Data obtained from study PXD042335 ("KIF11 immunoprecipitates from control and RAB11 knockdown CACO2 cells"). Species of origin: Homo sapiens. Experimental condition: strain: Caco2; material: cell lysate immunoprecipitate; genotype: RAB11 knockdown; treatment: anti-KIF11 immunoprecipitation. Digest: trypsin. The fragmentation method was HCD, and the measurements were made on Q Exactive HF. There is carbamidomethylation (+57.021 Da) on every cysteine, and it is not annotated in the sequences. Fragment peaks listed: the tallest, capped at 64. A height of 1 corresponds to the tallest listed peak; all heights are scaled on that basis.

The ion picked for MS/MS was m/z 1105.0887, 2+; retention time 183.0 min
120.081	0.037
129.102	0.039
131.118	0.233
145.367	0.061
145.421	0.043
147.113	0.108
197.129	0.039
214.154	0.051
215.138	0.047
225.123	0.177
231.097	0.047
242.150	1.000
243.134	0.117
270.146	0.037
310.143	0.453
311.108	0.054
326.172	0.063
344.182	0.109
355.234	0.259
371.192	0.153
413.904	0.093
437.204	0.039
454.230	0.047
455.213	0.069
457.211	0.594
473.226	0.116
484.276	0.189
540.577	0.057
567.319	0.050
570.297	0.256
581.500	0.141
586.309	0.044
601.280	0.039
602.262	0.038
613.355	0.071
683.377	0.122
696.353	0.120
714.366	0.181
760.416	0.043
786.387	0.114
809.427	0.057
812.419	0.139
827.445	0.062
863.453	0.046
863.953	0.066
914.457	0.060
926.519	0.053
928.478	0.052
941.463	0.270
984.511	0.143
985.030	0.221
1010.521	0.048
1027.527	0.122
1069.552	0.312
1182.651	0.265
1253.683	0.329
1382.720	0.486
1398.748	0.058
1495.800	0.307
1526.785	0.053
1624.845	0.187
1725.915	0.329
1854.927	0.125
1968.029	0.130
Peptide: LQLETEIEALKEELLFM[+31.9898]K - 0.90
Modified residues: dioxidation on M17 | Chemical formula: C99H165N21O33S | Explained intensity: 82% | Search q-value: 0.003 | Protein match: Keratin, type I cytoskeletal 18 (KRT18, P05783) | Location: 197-214 | Organism: Homo sapiens | Residues whose order the peaks leave open: L1-Q2
Matched peaks:
120.081	0.037 imm(F)
129.102	0.039 y1-H2O+
131.118	0.233 ?
145.367	0.061 ?
145.421	0.043 ?
147.113	0.108 y1+
197.129	0.039 ?
214.154	0.051 a2+
215.138	0.047 internal-LE-CO
225.123	0.177 b2-NH3+
231.097	0.047 internal-ET
242.150	1.000 b2+
243.134	0.117 internal-LE
270.146	0.037 ?
310.143	0.453 y2+
311.108	0.054 internal-FM[+31.9898]
326.172	0.063 internal-LET-H2O
344.182	0.109 internal-LET
355.234	0.259 b3+
371.192	0.153 internal-QLE
413.904	0.093 ?
437.204	0.039 ?
454.230	0.047 ?
455.213	0.069 ?
457.211	0.594 y3+
473.226	0.116 internal-LETE
484.276	0.189 b4+
540.577	0.057 ?
567.319	0.050 b5-H2O+
570.297	0.256 y4+
581.500	0.141 ?
586.309	0.044 ?
601.280	0.039 ?
602.262	0.038 ?
613.355	0.071 ?
683.377	0.122 y5+
696.353	0.120 b6-H2O+
714.366	0.181 b6+
760.416	0.043 ?
786.387	0.114 ?
809.427	0.057 b7-H2O+
812.419	0.139 y6+
827.445	0.062 b7+
863.453	0.046 y14++
863.953	0.066 y14++ isotope
914.457	0.060 ?
926.519	0.053 ?
928.478	0.052 ?
941.463	0.270 y7+
984.511	0.143 y16++
985.030	0.221 ?
1010.521	0.048 ?
1027.527	0.122 b9+
1069.552	0.312 y8+
1182.651	0.265 y9+
1253.683	0.329 y10+
1382.720	0.486 y11+
1398.748	0.058 ?
1495.800	0.307 y12+
1526.785	0.053 b13+
1624.845	0.187 y13+
1725.915	0.329 y14+
1854.927	0.125 y15+
1968.029	0.130 y16+